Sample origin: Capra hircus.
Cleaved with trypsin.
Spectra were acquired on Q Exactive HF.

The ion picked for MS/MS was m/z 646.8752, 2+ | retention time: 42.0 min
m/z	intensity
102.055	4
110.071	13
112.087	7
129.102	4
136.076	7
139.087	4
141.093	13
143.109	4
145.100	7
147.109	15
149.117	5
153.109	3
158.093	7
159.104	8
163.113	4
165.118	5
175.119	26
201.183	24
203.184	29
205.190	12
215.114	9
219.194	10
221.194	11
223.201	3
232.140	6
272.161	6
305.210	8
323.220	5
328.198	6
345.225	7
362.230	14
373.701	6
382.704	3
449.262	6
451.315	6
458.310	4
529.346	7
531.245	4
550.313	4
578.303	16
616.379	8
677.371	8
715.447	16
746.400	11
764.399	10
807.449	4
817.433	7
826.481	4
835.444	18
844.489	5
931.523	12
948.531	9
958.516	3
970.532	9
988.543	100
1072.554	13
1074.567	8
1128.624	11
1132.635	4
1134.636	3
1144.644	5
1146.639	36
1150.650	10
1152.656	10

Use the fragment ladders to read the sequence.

From precursor m/z 646.8752 and charge 2+, the neutral mass comes to 1291.736 Da.

y ions: C-terminus first, starting mass water plus a proton (19.018):
y1 175.119: +156.101 = R
y2 232.140: +57.021 = G
y3 345.225: +113.085 = L/I
y4 458.310: +113.085 = L/I
y5 529.346: +71.036 = A
y6 616.379: +87.033 = S
y7 715.447: +99.068 = V
y8 844.489: +129.042 = E
y9 931.523: +87.034 = S
The last y ion falls 361.22 short of MH+, which corresponds to G with the terminal +304.21

The b ions, taken from the N-terminus, build up from a proton (1.007):
b1 362.230: +361.223 = G with the terminal +304.21
b2 449.262: +87.032 = S
b3 578.303: +129.041 = E
b4 677.371: +99.068 = V
b5 764.399: +87.028 = S
b6 835.444: +71.045 = A
b7 948.531: +113.087 = L/I
From: last b ion; to: whole peptide (MH+ - H2O); difference: 326.20 = an unread stretch

Record: peptide (+304.21)-GSEVSALLGR, matched; mass 1291.740 Da, calculated. Caveat: nothing in these steps tells L from I.

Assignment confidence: high, 99%
Annotation: 102.055 Imm-E, 112.087 Imm-R-NH3, 158.093 y1-NH3, 175.119 y1, 215.114 y2-NH3, 232.140 y2, 272.161 int(SAL), 328.198 y3-NH3, 345.225 y3, 362.230 b1, 449.262 b2, 458.310 y4, 529.346 y5, 550.313 a3, 578.303 b3, 616.379 y6, 677.371 b4, 715.447 y7, 746.400 b5-H2O, 764.399 b5, 807.449 a6, 817.433 b6-H2O, 826.481 y8-H2O, 835.444 b6, 844.489 y8, 931.523 y9, 948.531 b7